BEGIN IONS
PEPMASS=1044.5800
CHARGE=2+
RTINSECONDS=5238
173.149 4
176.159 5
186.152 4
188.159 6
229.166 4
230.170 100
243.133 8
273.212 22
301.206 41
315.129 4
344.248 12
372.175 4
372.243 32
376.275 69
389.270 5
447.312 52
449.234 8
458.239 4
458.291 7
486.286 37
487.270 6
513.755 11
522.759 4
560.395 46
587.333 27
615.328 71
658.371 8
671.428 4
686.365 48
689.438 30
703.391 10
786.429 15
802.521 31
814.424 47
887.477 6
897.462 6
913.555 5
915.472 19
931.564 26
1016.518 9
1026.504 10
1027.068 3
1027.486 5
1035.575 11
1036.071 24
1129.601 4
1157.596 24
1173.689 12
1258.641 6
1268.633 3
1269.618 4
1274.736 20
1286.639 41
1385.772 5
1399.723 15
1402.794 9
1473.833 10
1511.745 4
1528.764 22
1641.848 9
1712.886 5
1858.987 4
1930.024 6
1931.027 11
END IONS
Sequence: (+229.16)-AANEAQTELELELAK(+229.16)
Reliability: secure
PTMs: a TMT 6/10/11-plex tag on the N-terminus and a TMT 6/10/11-plex tag on K15
Error: -2.9 ppm
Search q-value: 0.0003
Observed mass: 2087.145 Da
Residues whose order the peaks leave open: E8-L9
Labelled peaks: 230.170 -> intact tag; 243.133 -> EL internal; 273.212 -> a1+; 301.206 -> b1+; 315.129 -> ANE internal; 344.248 -> a2+; 372.175 -> ELE internal; 372.243 -> b2+; 376.275 -> y1+; 447.312 -> y2+; 458.291 -> a3+; 486.286 -> b3+; 560.395 -> y3+; 587.333 -> a4+; 615.328 -> b4+; 658.371 -> a5+; 671.428 -> y4-H2O+; 686.365 -> b5+; 689.438 -> y4+; 786.429 -> a6+; 802.521 -> y5+; 814.424 -> b6+; 887.477 -> a7+; 897.462 -> b7-H2O+; 913.555 -> y6-H2O+; 915.472 -> b7+; 931.564 -> y6+; 1026.504 -> b8-H2O+; 1027.486 -> b8-NH3+; 1035.575 -> precursor-H2O++; 1036.071 -> precursor-NH3++; 1129.601 -> a9+; 1157.596 -> b9+; 1173.689 -> y8+; 1258.641 -> a10+; 1268.633 -> b10-H2O+; 1269.618 -> b10-NH3+; 1274.736 -> y9+; 1286.639 -> b10+; 1385.772 -> y10-NH3+; 1399.723 -> b11+; 1402.794 -> y10+; 1473.833 -> y11+; 1511.745 -> b12-NH3+; 1528.764 -> b12+; 1641.848 -> b13+; 1712.886 -> b14+

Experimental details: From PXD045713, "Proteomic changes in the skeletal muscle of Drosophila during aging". The sample was taken from Drosophila melanogaster. Conditions of this sample: run type: fraction series; strain: w1118; material: thorax (skeletal muscle), male; mixed conditions: age 1 week and 8 weeks; fraction: 3. Digest: trypsin. The measurements used Orbitrap Fusion as the mass spectrometer and HCD for fragmentation.